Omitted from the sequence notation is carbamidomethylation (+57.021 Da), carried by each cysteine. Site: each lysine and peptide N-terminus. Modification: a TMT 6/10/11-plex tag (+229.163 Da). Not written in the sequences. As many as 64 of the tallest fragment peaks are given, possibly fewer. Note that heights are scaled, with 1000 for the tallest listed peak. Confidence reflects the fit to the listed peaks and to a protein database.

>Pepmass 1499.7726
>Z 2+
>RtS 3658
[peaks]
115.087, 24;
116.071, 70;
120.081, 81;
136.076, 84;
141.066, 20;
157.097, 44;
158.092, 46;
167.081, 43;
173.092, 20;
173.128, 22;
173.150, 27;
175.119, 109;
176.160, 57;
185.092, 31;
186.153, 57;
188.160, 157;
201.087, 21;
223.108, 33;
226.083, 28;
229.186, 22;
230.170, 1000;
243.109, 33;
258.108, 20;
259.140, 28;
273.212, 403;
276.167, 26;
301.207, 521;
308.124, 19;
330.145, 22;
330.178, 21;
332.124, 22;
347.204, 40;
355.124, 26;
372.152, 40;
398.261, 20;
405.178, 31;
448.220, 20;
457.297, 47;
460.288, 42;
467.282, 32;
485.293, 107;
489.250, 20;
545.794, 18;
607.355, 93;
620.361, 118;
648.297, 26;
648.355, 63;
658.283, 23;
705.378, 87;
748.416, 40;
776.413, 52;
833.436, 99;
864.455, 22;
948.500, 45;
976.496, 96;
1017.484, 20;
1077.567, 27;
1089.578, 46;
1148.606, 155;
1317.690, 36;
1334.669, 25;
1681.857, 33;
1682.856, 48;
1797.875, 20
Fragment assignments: [(120.081, "F immonium"), (136.076, "Y immonium"), (157.097, "PS-CO internal"), (158.092, "y_1-NH3"), (167.081, "PS-H2O internal"), (173.092, "AT internal"), (175.119, "y_1"), (185.092, "PS internal"), (201.087, "GE(+14.02) internal"), (230.170, "intact tag"), (243.109, "NQ internal"), (258.108, "QE internal"), (259.140, "y_2-NH3"), (273.212, "a_1"), (276.167, "y_2"), (301.207, "b_1"), (308.124, "SYG internal"), (330.178, "y_3-NH3"), (347.204, "y_3"), (372.152, "NQE internal"), (398.261, "b_2"), (405.178, "QEF internal"), (457.297, "a_3"), (460.288, "y_4"), (467.282, "b_3-H2O"), (485.293, "b_3"), (607.355, "y_5"), (620.361, "a_4"), (648.355, "b_4"), (705.378, "b_5"), (748.416, "a_6"), (776.413, "b_6"), (833.436, "b_7"), (864.455, "y_7"), (948.500, "a_8"), (976.496, "b_8"), (1077.567, "y_9"), (1089.578, "b_9"), (1148.606, "y_10"), (1317.690, "b_11"), (1334.669, "y_12"), (1681.857, "y_15"), (1682.856, "y_15+i")]
Sequences that fit:
1. APSYGAGE(+14.02)LLDFSLADAVNQEFLATR (prob. 90%)
PTMs: methylation on E8; Theoretical neutral mass: 2997.5287 Da; Matched intensity: 84%; Bond coverage: 19 of 25; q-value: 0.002; Protein match: Desmin (Des, P31001); Position in protein: 79-104

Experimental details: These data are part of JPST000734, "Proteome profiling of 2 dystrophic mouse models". The sample was taken from Mus musculus. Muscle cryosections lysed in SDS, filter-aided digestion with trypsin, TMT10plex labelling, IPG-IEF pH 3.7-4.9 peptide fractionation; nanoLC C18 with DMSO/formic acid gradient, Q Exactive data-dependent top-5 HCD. Protease used: trypsin. Acquired on Q Exactive with HCD.